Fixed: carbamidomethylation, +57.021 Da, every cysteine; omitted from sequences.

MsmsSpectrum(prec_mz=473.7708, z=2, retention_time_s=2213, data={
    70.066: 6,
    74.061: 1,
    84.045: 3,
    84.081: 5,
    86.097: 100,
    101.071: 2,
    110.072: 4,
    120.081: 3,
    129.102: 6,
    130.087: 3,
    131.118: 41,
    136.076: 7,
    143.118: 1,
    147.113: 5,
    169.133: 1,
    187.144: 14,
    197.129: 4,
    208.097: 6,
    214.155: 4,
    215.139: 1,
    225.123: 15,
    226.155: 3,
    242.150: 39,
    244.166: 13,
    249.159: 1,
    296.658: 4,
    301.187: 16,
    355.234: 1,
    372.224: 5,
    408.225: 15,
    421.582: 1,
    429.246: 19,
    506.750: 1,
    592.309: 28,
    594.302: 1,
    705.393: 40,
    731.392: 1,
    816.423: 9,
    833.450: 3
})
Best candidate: LQIYGAGPK (very high)
Mods: none
Protein: Lysine-specific demethylase 5C (KDM5C, P41229)
Taxon: Homo sapiens
Precursor neutral mass: 945.527 Da
Assignments:
86.10,immonium L/I
705.39,y7
242.15,b2
592.31,y6
429.25,y5
301.19,y3
225.12,b2-NH3
244.17,y2
816.42,y8-NH3
136.08,immonium Y
70.07,immonium P
129.10,y1-H2O
147.11,y1
372.22,y4
84.08,immonium K-NH3
214.16,a2
296.66,y6 2+
833.45,y8
84.05,immonium Q-NH3
226.16,y2-H2O
130.09,y1-NH3
101.07,immonium Q
355.23,b3

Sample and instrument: This one is from Homo sapiens. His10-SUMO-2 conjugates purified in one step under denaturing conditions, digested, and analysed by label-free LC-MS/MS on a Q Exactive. Sample details: strain: U2OS; treatment: hydroxyurea; time: 24 h; extract: His10-SUMO-2 conjugate purification (denaturing). Peptides were generated by digestion with trypsin. Fragmentation = HCD.